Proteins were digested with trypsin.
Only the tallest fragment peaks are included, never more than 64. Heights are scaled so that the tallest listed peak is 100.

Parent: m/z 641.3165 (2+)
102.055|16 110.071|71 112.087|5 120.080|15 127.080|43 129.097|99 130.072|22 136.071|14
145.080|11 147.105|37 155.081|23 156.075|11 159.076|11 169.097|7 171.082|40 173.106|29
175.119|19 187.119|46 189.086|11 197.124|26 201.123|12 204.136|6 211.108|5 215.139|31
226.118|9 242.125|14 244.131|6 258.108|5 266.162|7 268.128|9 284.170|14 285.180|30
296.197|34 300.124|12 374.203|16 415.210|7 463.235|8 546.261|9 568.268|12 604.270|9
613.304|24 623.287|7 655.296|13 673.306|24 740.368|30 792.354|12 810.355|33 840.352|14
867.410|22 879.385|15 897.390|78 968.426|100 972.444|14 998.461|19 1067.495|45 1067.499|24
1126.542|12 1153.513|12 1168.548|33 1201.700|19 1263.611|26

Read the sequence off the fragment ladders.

A neutral mass of 1280.618 Da follows from the precursor at m/z 641.3165 with charge 2+.

Series: y; read from: C-terminus; start: water plus a proton (19.018):
y2 284.170: +265.152 = a gap (could be H + K, in either order)
y3 415.210: +131.040 = M
y5 673.306: +258.096 = possibly E + E
y6 810.355: +137.049 = H
y7 897.390: +87.035 = S
y8 968.426: +71.036 = A
y9 1067.495: +99.069 = V
y10 1168.548: +101.053 = T
Gap from the last y ion to MH+: 113.08 = L/I

b ladder from the N-terminus, baseline proton = 1.007:
b2 215.139: +214.132 = a gap (could be L/I + T, in either order)
b(n) 867.410: +652.271 = a gap, not read here
b(n) 998.461: +131.051 = M
From the last b ion to the whole peptide (MH+, less water): 265.15 = a gap (could be H + K, in either order)

Together the steps give LTVASH<258.096>M<265.152>, with each open stretch written as its mass. L is written for L/I.

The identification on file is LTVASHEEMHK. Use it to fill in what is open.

258.096: EE, 258.085 by calculation
265.152: HK, 265.154 by calculation
Peptide mass: 1280.618 Da (calculated).

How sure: very strong
Explained peaks: 102.06 (imm. E) | 110.07 (imm. H) | 159.08 (int(AS)) | 201.12 (int(TV)) | 215.14 (b2) | 266.16 (y2-H2O) | 284.17 (y2) | 296.20 (b3-H2O) | 415.21 (y3) | 568.27 (b10^2) | 655.30 (y5-H2O) | 673.31 (y5) | 792.35 (y6-H2O) | 810.36 (y6) | 867.41 (b8) | 879.39 (y7-H2O) | 897.39 (y7) | 968.43 (y8) | 998.46 (b9) | 1067.50 (y9) | 1168.55 (y10)